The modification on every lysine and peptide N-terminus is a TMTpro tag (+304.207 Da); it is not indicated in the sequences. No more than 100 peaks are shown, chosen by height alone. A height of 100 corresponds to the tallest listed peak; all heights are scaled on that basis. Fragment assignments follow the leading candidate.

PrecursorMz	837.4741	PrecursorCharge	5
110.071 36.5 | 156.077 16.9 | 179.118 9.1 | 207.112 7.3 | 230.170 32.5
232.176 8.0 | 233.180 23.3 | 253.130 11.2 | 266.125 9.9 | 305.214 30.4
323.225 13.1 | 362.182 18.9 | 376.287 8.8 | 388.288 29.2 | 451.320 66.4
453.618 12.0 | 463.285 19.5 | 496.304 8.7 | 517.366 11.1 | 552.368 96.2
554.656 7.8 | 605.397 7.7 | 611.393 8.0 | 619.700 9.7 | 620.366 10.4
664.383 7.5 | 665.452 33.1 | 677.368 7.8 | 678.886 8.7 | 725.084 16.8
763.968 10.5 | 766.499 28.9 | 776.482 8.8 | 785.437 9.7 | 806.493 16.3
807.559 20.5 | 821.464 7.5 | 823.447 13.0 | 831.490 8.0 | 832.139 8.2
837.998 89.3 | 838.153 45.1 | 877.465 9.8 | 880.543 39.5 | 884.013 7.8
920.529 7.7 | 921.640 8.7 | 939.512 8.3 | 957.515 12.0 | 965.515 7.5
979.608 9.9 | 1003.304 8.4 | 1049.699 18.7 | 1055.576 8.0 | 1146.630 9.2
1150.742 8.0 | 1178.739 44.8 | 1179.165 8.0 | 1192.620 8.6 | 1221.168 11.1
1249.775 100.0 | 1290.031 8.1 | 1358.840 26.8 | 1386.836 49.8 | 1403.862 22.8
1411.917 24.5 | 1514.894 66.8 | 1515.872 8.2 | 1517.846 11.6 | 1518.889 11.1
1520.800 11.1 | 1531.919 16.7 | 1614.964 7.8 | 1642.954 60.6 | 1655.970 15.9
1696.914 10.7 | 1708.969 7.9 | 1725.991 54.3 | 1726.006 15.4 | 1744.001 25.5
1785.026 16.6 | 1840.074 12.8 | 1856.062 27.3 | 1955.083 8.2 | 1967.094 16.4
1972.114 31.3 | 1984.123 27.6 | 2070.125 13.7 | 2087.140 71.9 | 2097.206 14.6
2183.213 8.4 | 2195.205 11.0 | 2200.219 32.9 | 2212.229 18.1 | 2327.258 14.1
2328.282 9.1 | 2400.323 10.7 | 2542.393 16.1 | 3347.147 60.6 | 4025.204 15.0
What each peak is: 1249.775 is b6, 552.368 is y2, 2087.140 is b13, 1514.894 is b8, 451.320 is y1, 1642.954 is b9, 1725.991 is b10-H2O, 1386.836 is b7, 1178.739 is b5, 880.543 is y5, 110.071 is imm(H), 665.452 is y3, 2200.219 is b14, 1972.114 is b12, 305.214 is intact tag, 766.499 is y4, 1984.123 is y12, 1856.062 is y11, 1358.840 is a7, 1744.001 is b10, 1411.917 is y7, 1049.699 is b4, 2212.229 is y14, 1785.026 is y10, 1967.094 is y12-NH3, 1655.970 is y9, 2097.206 is y13, 2327.258 is y15, 2070.125 is b13-NH3, 2195.205 is y14-NH3, 763.968 is y8²⁺, 979.608 is y6, 266.125 is internal HQ, 619.700 is b11³⁺, 921.640 is b3, 2183.213 is b14-NH3, 1955.083 is b12-NH3, 1150.742 is a5, 1614.964 is a9, 884.013 is y10-H2O²⁺, 920.529 is b11-NH3²⁺
First choice: KALQEAHQQTLDDLQAEEDKVNTLTK
P(correct): 99%
Molecular formula: C157[13C]28H308N40[15N]8O59
Theoretical neutral mass: 4182.3278 Da
Mass error: +1.5 ppm
Matched intensity: 58%
Bond coverage: 23 of 25
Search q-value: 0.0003

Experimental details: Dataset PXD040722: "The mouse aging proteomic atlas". The sample originates from Mus musculus. Conditions of this sample: strain: C57BL/6J; genotype: wild type; mixed in run: ages 6, 15, 24 and 30 months. Proteolytic enzyme: trypsin. Mass spectrometer used: Orbitrap Fusion Lumos.